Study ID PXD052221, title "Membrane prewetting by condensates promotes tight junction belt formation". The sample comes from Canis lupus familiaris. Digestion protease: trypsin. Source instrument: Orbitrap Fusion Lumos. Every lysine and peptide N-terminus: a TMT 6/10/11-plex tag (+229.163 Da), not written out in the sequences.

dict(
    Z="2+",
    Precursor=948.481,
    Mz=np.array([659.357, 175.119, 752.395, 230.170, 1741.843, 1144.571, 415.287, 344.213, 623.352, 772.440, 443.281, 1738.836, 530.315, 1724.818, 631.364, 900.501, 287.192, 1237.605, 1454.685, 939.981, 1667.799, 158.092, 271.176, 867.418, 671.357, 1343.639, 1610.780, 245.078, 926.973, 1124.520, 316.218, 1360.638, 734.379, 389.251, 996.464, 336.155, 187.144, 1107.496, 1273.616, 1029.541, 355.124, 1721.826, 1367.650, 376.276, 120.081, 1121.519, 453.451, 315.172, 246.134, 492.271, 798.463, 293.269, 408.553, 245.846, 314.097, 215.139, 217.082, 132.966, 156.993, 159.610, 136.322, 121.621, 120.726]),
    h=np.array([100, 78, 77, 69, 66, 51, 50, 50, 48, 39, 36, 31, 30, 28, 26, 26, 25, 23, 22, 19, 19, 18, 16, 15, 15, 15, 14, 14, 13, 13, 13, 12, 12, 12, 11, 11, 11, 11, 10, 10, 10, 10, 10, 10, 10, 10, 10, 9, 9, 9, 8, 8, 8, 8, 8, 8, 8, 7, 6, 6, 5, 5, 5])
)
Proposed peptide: GGVSELQEDESFTLR [0.99]
Modified residues: only the fixed ones
Monoisotopic mass: 1894.9475 Da
Share of listed intensity explained: 71%
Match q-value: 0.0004
Residues the ladder does not order: T13-L14
Peak annotations:
120.081	Imm-F
158.092	y(1)-NH3
175.119	y(1)
187.144	int. TL-CO
215.139	int. TL
217.082	int. SE
230.170	whole tag
245.078	int. ED
271.176	y(2)-NH3
287.192	b(1)
316.218	a(2)
336.155	int. SFT
344.213	b(2)
389.251	y(3)
415.287	a(3)
443.281	b(3)
530.315	b(4)
623.352	y(5)
631.364	a(5)
659.357	b(5)
734.379	y(6)-H2O
752.395	y(6)
772.440	b(6)
867.418	y(7)
900.501	b(7)
996.464	y(8)
1029.541	b(8)
1107.496	y(9)-NH3
1124.520	y(9)
1144.571	b(9)
1237.605	y(10)
1273.616	b(10)
1360.638	b(11)
1721.826	b(14)